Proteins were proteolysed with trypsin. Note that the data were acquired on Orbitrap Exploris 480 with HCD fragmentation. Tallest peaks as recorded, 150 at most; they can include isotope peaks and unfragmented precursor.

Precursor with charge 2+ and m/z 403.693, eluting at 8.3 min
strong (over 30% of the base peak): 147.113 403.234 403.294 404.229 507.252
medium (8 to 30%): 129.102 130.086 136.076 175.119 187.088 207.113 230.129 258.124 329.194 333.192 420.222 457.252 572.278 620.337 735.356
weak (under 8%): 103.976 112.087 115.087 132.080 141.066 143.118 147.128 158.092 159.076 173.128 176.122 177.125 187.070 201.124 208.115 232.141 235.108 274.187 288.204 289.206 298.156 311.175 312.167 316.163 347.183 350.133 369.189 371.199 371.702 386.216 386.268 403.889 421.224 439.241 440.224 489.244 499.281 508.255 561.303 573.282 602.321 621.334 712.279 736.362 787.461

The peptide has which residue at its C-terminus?
R, arginine.

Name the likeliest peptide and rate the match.
AYDQPGR (99%)

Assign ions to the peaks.
y1 +R = 175.119; y2 +G = 232.141; y3 +P = 329.194; y4 +Q = 457.252; y5 +D = 572.278; b2 +AY = 235.108; b3 +D = 350.133; y1-NH3 = 158.092; y3-NH3 = 312.167; y4-H2O = 439.241; y4-NH3 = 440.224; a2 = 207.113; imm R-NH3 = 112.087; imm Y = 136.076; y1 iso1 = 176.122; a2 iso1 = 208.115; y5 iso1 = 573.282